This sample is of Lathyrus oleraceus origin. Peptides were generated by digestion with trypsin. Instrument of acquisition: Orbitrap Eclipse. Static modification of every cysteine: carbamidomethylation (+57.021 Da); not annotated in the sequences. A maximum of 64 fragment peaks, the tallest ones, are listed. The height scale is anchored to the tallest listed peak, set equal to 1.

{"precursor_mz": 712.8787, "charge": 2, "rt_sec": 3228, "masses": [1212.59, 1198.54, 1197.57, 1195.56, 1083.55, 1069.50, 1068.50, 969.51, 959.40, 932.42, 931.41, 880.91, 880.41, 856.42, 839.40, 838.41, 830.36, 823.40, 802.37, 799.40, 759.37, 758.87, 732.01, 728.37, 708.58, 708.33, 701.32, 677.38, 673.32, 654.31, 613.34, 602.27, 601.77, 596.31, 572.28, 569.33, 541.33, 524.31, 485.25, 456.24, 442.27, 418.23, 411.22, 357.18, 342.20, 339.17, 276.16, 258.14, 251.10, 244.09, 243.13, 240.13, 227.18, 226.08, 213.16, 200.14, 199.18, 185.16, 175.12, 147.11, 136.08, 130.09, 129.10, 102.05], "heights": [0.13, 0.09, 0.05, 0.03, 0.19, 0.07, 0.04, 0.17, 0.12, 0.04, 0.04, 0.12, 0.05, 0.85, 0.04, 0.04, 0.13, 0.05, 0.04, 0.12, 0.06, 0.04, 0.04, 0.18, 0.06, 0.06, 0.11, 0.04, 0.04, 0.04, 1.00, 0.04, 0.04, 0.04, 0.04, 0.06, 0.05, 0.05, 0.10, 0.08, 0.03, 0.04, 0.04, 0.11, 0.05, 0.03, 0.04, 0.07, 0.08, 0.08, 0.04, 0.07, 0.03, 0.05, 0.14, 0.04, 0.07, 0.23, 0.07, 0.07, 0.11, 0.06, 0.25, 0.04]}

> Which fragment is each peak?
175.12: y1 +R, 613.34: y5, 728.37: y6 +D, 799.40: y7 +A, 856.42: y8 +G, 969.51: y9 +L, 1083.55: y10 +N, 1212.59: y11 +E, 213.16: b2 +VL, 342.20: b3 +E, 456.24: b4 +N, 569.33: b5 +L, 596.31: y5-NH3, 838.41: y8-H2O, 839.40: y8-NH3, 1195.56: y11-NH3, 185.16: a2, 541.33: a5, 226.08: int(EN-H2O), 243.13: int(LE), 244.09: int(EN), 339.17: int(LEN-H2O), 357.18: int(LEN), 102.05: immonium E

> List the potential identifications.
1. VLENLGADPNNIR 0.99

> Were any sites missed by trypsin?
No missed cleavages.

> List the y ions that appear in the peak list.
y1, y5, y6, y7, y8, y9, y10 and y11.